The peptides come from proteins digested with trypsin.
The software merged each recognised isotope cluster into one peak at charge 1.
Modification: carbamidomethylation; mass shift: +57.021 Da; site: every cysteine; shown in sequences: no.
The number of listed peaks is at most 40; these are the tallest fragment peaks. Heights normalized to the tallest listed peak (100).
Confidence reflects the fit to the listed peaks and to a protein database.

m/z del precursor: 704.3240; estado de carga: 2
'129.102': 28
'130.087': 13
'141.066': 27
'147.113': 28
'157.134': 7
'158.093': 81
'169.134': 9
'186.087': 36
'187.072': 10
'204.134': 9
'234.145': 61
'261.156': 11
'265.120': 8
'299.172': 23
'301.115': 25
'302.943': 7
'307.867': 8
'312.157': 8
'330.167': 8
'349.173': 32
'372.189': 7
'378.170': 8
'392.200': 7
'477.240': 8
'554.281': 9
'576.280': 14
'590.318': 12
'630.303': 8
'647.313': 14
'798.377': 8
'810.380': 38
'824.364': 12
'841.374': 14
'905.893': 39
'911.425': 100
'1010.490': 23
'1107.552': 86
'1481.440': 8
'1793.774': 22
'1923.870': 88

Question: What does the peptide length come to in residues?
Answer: 13 residues in total.

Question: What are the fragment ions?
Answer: 147.113 y1, 204.134 y2, 261.156 y3, 576.280 y5, 647.313 y6, 810.380 y7, 911.425 y8, 1010.490 y9, 1107.552 y10, 554.281 y10^2+, 187.072 b2, 301.115 b3, 129.102 y1-18, 130.087 y1-17, 372.189 y4-18, 265.120 internal-TY

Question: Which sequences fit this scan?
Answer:
- ADNPVTYAWEGGK: 0.90

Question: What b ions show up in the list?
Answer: b2 and b3.